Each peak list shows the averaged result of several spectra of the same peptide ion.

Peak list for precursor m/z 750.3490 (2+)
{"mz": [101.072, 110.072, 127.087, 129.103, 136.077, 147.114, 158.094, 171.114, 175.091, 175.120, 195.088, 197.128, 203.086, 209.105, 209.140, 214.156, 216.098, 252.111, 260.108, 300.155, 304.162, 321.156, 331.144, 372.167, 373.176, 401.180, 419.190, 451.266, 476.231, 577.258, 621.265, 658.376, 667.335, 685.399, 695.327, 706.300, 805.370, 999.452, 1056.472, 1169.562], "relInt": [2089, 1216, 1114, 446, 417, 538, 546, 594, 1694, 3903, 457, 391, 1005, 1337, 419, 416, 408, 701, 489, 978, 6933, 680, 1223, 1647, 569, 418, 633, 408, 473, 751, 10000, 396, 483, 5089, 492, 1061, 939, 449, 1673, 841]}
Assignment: AMQLGGHVEASN[Deamidated]ER 0.99
Chemical formula: C60H98N20O23S; Explained intensity: 54%; Backbone bonds with an ion: 10 of 13; Protein match: GMP synthase [glutamine-hydrolyzing] (guaA, P04079); Order not shown by the fragments: A1-M2, G6-H7, A10-S11
Fragment annotation: 175.120 y1 | 304.162 y2 | 419.190 y3 | 577.258 y5 | 706.300 y6 | 805.370 y7 | 999.452 y9 | 1056.472 y10 | 1169.562 y11 | 203.086 b2 | 331.144 b3 | 695.327 b7 | 158.094 y1-17 | 401.180 y3-18 | 175.091 a2 | 667.335 a7 | 171.114 int LG | 195.088 int GH | 252.111 int GGH | 260.108 int MQ | 300.155 int VEA | 101.072 Q immonium | 110.072 H immonium

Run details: Species: Escherichia coli. Peptides were fragmented with HCD.